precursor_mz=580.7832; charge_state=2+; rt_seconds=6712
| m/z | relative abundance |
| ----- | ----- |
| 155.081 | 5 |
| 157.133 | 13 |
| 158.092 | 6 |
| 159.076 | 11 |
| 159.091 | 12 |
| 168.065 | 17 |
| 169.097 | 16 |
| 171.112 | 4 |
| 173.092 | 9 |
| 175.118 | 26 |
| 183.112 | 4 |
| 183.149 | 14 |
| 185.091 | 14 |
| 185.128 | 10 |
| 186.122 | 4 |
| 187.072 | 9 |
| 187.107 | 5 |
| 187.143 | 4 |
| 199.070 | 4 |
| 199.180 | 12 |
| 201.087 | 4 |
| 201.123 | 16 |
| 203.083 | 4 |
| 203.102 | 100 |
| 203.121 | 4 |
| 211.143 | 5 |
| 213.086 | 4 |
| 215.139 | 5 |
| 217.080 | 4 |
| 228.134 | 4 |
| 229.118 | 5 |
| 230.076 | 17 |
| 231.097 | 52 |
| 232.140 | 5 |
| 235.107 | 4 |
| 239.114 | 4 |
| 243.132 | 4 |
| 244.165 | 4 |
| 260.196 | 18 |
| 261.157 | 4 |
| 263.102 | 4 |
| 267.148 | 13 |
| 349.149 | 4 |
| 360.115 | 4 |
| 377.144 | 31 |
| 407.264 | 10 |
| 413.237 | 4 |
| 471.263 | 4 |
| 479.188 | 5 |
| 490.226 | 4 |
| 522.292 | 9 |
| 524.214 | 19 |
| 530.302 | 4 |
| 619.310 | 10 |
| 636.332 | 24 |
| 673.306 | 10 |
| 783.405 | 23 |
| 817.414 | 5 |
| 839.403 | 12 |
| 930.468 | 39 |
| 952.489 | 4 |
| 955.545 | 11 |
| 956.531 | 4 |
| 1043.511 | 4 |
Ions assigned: y2+ = 260.196; y3+ = 407.264; y4+ = 522.292; y5+ = 636.332; y6+ = 783.405; y7+ = 930.468; b2+ = 231.097; y5-NH3+ = 619.310; b2-H2O+ = 213.086; a2+ = 203.102; ND internal = 230.076; DF-CO internal = 235.107; FL internal = 261.157; DF internal = 263.102; FND internal = 377.144; NDFL internal = 490.226; FFND internal = 524.214
Sequence: TEFFNDFLK (0.99)
Mods: none
Calculated monoisotopic mass: 1159.5550 Da
Precursor mass error: -2.7 ppm
Intensity explained: 52%
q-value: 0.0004
Species: Ruegeria pomeroyi

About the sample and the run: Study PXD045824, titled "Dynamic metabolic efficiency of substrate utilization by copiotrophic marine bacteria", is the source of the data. Species listed for the study: Alteromonas macleodii and Ruegeria pomeroyi DSS-3. Conditions of this sample: strain: DSS-3; material: cells; medium: acetate. Digestion protease: trypsin. Mass spectrometer used: Orbitrap Fusion.